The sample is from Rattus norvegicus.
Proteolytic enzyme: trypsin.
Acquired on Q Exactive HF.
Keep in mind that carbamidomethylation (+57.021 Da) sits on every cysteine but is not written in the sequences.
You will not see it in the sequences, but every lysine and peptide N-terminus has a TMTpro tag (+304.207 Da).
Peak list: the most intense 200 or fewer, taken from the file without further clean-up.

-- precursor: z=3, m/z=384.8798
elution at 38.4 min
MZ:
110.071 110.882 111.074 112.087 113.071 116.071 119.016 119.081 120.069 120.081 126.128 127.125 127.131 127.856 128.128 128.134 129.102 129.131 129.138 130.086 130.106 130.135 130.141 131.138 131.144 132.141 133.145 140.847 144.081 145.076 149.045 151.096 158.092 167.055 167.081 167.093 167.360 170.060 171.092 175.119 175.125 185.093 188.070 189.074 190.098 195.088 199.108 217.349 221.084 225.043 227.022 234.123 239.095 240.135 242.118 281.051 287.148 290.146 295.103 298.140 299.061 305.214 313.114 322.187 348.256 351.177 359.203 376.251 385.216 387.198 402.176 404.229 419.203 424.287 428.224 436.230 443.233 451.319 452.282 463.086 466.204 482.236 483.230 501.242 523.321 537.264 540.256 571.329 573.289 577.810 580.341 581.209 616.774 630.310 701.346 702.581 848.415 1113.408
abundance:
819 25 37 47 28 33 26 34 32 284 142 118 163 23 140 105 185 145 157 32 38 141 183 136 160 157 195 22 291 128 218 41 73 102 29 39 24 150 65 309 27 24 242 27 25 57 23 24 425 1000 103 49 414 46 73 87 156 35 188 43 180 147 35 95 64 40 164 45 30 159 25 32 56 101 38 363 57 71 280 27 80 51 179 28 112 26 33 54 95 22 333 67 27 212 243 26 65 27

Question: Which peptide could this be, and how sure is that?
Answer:
  FAGHNFR | high

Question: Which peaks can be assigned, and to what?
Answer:
m/z 110.071: imm H
m/z 436.230: y3
m/z 580.341: b3
m/z 175.119: y1
m/z 120.081: imm F
m/z 452.282: b1
m/z 701.346: y6
m/z 630.310: y5
m/z 133.145: reporter
m/z 130.141: reporter
m/z 359.203: b4(2+)
m/z 127.131: reporter
m/z 131.144: reporter
m/z 132.141: reporter
m/z 129.138: reporter
m/z 287.148: y4(2+)
m/z 305.214: whole tag
m/z 129.131: reporter
m/z 126.128: reporter
m/z 130.135: reporter
m/z 128.128: reporter
m/z 131.138: reporter
m/z 127.125: reporter
m/z 523.321: b2
m/z 128.134: reporter
m/z 424.287: a1
m/z 322.187: y2
m/z 573.289: y4
m/z 158.092: y1-NH3
m/z 419.203: y3-NH3
m/z 112.087: imm R-NH3
m/z 351.177: y6(2+)
m/z 111.074: imm H isotope

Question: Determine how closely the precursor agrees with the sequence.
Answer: That is an error of +1.3 ppm, since the calculated m/z is 384.8793.

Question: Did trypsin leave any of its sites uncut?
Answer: None.